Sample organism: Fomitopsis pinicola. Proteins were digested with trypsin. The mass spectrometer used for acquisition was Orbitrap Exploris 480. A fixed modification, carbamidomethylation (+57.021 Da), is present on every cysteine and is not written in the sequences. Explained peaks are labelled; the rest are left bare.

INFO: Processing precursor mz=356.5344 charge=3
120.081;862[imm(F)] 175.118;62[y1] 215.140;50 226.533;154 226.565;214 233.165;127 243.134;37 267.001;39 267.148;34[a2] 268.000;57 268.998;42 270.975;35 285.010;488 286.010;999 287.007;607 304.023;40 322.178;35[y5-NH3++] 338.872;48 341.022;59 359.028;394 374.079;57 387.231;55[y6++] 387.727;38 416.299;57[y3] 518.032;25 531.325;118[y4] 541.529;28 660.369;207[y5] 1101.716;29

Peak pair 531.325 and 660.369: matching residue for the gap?
gap=129.044; residue=glutamate (E); residue mass=129.043

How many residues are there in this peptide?
8 residues in total.

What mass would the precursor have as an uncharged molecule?
The expression (m/z − 1.00728) × 3 evaluates to 1066.581 Da.

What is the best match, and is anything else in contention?
FFLEDLKR [0.99]